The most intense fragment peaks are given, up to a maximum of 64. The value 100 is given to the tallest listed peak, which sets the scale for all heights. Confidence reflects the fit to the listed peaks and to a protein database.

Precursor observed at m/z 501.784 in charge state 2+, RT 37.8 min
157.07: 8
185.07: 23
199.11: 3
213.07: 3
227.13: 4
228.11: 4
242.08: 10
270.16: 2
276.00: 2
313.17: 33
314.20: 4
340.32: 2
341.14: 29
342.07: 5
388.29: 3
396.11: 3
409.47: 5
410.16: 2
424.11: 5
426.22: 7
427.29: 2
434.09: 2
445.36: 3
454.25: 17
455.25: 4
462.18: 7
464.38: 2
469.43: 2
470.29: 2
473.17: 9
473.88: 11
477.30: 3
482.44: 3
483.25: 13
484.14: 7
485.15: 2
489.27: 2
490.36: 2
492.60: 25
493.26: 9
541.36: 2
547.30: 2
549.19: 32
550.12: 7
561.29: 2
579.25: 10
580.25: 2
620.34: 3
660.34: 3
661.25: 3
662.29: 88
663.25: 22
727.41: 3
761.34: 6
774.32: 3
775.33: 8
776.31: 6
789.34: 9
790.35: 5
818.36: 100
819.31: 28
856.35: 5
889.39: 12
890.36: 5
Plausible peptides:
* LAGVLSWEK - 0.99
Formula: C47H75N11O13 | Matched intensity: 73% | Measured neutral mass: 1001.553 Da
Explained peaks:
157.07: 8 [a2]
185.07: 23 [b2]
199.11: 3 [none]
213.07: 3 [none]
227.13: 4 [none]
228.11: 4 [none]
242.08: 10 [b3]
270.16: 2 [none]
276.00: 2 [y2]
313.17: 33 [a4]
314.20: 4 [none]
340.32: 2 [none]
341.14: 29 [b4]
342.07: 5 [none]
388.29: 3 [none]
396.11: 3 [none]
409.47: 5 [none]
410.16: 2 [none]
424.11: 5 [none]
426.22: 7 [a5]
427.29: 2 [none]
434.09: 2 [none]
445.36: 3 [none]
454.25: 17 [b5]
455.25: 4 [b5 M+1]
462.18: 7 [y3]
464.38: 2 [none]
469.43: 2 [none]
470.29: 2 [none]
473.17: 9 [none]
473.88: 11 [none]
477.30: 3 [none]
482.44: 3 [none]
483.25: 13 [none]
484.14: 7 [none]
485.15: 2 [none]
489.27: 2 [none]
490.36: 2 [none]
492.60: 25 [parent-H2O^2+]
493.26: 9 [none]
541.36: 2 [b6]
547.30: 2 [none]
549.19: 32 [y4]
550.12: 7 [y4 M+1]
561.29: 2 [none]
579.25: 10 [none]
580.25: 2 [none]
620.34: 3 [none]
660.34: 3 [none]
661.25: 3 [none]
662.29: 88 [y5]
663.25: 22 [y5 M+1]
727.41: 3 [b7]
761.34: 6 [y6]
774.32: 3 [none]
775.33: 8 [none]
776.31: 6 [none]
789.34: 9 [none]
790.35: 5 [none]
818.36: 100 [y7]
819.31: 28 [y7 M+1]
856.35: 5 [b8]
889.39: 12 [y8]
890.36: 5 [y8 M+1]

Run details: The sample: run type: standard; material: synthetic tryptic peptide pool. Acquired on Orbitrap Fusion ETD with CID. Fragment masses are of low resolution, good to about 0.5 m/z. No biological sample was used; the peptides were synthesised.